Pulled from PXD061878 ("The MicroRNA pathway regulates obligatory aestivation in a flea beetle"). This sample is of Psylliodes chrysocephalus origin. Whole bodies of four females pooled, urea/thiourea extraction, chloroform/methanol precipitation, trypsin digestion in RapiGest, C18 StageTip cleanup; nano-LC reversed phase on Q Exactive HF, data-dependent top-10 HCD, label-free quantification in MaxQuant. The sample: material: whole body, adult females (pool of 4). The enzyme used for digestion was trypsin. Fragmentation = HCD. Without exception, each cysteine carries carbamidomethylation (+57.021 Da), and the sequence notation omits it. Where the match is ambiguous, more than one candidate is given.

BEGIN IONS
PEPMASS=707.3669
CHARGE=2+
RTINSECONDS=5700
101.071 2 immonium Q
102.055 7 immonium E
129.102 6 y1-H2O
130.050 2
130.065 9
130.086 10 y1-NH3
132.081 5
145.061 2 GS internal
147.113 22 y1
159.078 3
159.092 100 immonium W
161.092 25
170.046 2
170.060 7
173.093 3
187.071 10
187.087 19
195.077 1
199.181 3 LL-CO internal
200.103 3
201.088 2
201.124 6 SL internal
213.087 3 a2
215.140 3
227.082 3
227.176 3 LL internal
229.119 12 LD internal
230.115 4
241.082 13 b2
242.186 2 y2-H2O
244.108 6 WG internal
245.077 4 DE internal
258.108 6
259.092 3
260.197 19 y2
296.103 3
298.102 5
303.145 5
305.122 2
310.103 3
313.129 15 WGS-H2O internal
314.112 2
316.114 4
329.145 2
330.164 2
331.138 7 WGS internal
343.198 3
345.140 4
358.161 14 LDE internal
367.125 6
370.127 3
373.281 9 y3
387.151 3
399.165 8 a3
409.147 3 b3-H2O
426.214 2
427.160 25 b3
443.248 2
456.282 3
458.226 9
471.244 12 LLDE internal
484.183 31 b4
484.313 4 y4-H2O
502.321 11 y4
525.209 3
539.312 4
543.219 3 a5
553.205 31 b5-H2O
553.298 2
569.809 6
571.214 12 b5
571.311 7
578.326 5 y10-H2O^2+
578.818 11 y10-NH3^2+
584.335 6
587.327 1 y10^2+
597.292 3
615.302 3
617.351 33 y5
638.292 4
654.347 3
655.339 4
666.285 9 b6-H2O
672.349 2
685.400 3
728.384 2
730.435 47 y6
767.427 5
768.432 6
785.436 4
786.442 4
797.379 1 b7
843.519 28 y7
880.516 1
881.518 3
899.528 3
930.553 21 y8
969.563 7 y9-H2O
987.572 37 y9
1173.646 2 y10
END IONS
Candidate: (pyro)-QEWGSLLDELLK
How sure: very high, 99%
Chemical formula: C65H100N14O21
Monoisotopic mass: 1412.7187 Da
Precursor mass error: +0.4 ppm
Explained intensity: 71%
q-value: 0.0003
Source protein: ATP-dependent 6-phosphofructokinase (PSYICH_LOCUS2601, A0A9P0CLU4)
Organism: Psylliodes chrysocephalus
Measured neutral mass: 1412.719 Da